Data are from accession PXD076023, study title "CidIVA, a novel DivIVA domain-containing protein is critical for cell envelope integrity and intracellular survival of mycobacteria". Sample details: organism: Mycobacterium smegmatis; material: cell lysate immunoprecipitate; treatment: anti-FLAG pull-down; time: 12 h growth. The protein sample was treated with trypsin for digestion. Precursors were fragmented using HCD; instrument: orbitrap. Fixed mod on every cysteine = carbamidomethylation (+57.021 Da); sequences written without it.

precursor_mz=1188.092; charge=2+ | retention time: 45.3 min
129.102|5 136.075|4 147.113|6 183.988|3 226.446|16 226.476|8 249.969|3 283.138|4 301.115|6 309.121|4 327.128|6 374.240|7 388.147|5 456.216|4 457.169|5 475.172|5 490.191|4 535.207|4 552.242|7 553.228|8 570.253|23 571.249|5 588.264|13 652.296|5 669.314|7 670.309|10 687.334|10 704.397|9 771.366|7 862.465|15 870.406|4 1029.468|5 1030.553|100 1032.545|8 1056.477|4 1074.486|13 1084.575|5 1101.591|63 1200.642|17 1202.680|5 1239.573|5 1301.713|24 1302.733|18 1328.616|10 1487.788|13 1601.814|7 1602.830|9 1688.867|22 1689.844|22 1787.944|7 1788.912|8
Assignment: DANSSLVSNWTVAPAGTGSSVNLK, probability 0.99
Molecular formula: C101H163N29O37
Calculated mass: 2374.1765 Da
Share of listed intensity explained: 68%
Cleavages seen: 13 of 23
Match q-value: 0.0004
Neutral mass: 2374.169 Da
Ion assignments:
* 1030.553 = y11
* 1101.591 = y12
* 1301.713 = y14
* 570.253 = b6-H2O
* 1688.867 = y17
* 862.465 = y9
* 588.264 = b6
* 1074.486 = b10
* 1487.788 = y15
* 687.334 = b7
* 670.309 = b7-NH3
* 1328.616 = b13-NH3
* 704.397 = y7
* 1602.830 = y16 13C
* 374.240 = y3
* 669.314 = b7-H2O
* 1601.814 = y16
* 1787.944 = y18
* 147.113 = y1
* 301.115 = b3
* 1084.575 = y12-NH3
* 457.169 = b5-H2O
* 388.147 = b4
* 129.102 = y1-H2O
* 870.406 = b9-H2O
* 1056.477 = b10-H2O